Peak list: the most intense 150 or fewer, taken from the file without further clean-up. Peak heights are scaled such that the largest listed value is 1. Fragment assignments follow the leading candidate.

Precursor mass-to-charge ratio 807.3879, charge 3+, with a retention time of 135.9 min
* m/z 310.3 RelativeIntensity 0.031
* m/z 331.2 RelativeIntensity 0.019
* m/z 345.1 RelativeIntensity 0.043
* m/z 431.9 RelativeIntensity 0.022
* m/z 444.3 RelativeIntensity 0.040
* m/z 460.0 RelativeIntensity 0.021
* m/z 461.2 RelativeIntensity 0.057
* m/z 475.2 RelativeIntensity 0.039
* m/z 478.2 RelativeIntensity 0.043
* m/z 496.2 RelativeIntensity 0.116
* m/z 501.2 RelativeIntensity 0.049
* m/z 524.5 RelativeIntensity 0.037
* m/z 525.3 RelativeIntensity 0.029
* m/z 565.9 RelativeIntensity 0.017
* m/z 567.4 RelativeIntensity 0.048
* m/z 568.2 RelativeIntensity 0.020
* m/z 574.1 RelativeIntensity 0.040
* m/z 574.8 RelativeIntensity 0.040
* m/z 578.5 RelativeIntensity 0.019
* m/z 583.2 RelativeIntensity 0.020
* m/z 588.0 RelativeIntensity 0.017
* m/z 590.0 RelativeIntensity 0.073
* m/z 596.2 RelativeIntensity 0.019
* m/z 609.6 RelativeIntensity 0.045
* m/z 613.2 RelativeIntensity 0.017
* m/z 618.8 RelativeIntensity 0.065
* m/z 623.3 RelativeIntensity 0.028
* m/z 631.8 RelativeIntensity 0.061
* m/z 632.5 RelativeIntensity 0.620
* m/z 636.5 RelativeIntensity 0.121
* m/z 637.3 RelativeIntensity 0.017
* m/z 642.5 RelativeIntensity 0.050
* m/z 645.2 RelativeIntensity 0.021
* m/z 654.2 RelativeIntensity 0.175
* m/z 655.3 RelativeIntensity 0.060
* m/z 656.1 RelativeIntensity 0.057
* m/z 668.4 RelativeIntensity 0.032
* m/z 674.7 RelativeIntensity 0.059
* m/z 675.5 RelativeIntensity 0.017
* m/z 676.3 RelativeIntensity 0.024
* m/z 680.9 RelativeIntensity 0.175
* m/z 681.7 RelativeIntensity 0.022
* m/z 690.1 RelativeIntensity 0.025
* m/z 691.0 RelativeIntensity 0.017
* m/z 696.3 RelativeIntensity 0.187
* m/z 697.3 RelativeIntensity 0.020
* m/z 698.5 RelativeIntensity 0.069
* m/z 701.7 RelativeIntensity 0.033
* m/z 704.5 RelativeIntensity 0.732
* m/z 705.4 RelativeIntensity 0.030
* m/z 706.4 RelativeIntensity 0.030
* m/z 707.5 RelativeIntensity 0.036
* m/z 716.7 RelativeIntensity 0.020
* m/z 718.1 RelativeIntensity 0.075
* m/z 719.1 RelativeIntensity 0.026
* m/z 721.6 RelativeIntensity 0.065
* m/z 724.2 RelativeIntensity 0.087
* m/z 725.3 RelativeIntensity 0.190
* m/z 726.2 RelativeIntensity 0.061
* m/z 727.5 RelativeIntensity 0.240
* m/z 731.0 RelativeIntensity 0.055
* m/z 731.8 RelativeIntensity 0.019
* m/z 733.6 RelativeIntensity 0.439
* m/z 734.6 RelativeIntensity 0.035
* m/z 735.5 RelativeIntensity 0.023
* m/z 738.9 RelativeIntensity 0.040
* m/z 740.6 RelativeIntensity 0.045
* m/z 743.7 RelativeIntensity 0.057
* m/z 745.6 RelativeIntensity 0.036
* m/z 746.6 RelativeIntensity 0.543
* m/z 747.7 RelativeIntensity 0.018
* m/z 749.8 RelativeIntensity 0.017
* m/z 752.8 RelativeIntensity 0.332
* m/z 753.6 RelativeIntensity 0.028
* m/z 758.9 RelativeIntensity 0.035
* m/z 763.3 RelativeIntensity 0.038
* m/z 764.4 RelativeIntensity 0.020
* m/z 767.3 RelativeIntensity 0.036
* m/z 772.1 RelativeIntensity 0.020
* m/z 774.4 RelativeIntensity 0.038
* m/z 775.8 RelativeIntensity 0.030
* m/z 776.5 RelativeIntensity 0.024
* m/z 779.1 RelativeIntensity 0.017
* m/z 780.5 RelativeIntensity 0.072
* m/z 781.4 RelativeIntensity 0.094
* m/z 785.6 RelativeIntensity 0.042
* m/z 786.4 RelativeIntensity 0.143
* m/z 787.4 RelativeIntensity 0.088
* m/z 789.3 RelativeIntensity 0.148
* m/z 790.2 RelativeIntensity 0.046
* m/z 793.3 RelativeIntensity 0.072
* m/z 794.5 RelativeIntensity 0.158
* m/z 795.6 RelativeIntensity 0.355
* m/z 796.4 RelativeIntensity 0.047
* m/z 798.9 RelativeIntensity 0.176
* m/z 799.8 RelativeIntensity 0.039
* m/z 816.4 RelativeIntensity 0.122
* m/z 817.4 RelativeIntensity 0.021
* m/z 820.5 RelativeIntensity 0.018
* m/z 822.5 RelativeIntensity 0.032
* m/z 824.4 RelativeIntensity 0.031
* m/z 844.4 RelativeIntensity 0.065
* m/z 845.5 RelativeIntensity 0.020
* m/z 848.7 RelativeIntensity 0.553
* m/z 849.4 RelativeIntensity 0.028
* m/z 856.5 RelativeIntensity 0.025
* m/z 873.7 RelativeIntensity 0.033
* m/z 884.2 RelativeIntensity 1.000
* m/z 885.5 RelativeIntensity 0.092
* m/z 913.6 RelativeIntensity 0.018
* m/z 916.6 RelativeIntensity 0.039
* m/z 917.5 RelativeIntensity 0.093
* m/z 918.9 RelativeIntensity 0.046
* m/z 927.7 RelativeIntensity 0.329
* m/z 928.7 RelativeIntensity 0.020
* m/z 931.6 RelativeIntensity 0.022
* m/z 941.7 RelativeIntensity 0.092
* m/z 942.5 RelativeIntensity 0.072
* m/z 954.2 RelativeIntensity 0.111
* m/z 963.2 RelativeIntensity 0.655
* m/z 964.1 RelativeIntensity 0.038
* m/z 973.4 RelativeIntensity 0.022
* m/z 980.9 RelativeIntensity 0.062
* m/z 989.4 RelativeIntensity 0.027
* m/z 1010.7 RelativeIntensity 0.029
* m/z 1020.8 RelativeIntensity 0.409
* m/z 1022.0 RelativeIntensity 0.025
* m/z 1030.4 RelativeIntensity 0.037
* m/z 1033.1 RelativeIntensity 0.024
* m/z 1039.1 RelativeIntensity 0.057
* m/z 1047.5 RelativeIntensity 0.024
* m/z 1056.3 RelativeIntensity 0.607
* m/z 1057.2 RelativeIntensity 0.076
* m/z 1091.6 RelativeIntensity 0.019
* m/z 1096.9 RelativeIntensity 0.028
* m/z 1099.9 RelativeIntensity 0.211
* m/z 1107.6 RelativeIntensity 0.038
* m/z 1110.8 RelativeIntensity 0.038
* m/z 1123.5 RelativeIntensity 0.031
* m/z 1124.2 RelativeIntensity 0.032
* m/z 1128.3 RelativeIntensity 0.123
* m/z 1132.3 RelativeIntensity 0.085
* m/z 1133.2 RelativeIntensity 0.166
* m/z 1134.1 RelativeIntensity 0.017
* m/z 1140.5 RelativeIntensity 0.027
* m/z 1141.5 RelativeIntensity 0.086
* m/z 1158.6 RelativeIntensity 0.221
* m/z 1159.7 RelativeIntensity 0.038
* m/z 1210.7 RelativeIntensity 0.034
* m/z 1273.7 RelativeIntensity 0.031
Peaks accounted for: 310.3 y3, 496.2 y5, 567.4 y6, 654.2 y7, 725.3 y8, 824.4 y9, 789.3 y16++, 844.4 b6, 931.6 b7, 798.9 b13++, 848.7 b14++, 884.2 b15++, 927.7 b16++, 963.2 b17++, 1020.8 b18++, 1056.3 b19++, 1099.9 b20++, 1128.3 b21++, 954.2 b17-H2O++, 816.4 a6, 655.3 y7 13C, 726.2 y8 13C
Proposed sequence: (+229.16)-IDSEGISQNHTGQVASADASGF
Match probability: 0.99
Other possibilities: -
Explained intensity: 37%
Source protein: Peroxisomal multifunctional enzyme type 2 (Hsd17b4, P97852)
Taxon: Rattus norvegicus
Cleavage: one end was not made by the enzyme

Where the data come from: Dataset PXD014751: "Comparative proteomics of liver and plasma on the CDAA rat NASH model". This sample is of Rattus norvegicus origin. Recorded for this sample: strain: Han Wistar (RjHan:WI); time: 12 weeks on diet; diet: CDAA and CSAA animals mixed in one TMT plex. The proteins were cleaved with trypsin. Acquired on Orbitrap Fusion Lumos with CID. Fragment masses are of low resolution, good to about 0.5 m/z.